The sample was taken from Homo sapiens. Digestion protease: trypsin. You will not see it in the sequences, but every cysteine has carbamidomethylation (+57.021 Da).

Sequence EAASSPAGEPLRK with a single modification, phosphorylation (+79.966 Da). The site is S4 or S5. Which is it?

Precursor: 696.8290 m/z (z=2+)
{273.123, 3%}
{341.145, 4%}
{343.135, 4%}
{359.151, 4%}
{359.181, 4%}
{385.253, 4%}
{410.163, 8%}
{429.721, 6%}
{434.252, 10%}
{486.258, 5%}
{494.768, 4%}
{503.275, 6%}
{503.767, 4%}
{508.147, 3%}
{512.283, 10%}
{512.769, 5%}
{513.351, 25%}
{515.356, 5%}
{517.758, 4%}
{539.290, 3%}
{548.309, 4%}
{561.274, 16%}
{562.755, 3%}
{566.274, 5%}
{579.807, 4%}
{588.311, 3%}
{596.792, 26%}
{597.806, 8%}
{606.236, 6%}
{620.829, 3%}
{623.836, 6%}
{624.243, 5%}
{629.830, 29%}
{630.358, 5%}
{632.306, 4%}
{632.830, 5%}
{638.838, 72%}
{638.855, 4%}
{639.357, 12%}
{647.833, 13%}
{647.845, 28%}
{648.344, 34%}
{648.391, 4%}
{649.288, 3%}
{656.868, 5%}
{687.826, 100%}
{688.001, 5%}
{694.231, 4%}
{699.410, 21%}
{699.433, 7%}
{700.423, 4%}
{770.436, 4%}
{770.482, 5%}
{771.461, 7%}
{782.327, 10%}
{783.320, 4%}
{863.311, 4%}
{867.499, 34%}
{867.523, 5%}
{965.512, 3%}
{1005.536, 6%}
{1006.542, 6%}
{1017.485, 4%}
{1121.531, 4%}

The peptide is EAASS[Phospho]PAGEPLRK, with the modification on S5. Fits S5, not S4: b4 at 359.151 and y9(2+) at 517.758.

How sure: high, 95%
Runners-up: EAAS[Phospho]SPAGEPLRK (very low, 5%)
Fragment matches (best match): y4 at 513.351 | y6 at 699.410 | y8 at 867.499 | y8(2+) at 434.252 | y9(2+) at 517.758 | y10 at 1121.531 | y10(2+) at 561.274 | y11(2+) at 596.792 | y12(2+) at 632.306 | b4 at 359.151 | b7 at 694.231 | y9-NH3 at 1017.485 | y10-H3PO4(2+) at 512.283 | b4-H2O at 341.145 | b5-H2O at 508.147 | b9-H3PO4 at 782.327 | prec-H3PO4(2+) at 647.845 | prec-H2O(2+) at 687.826 | prec-H3PO4(2+) isotope at 648.344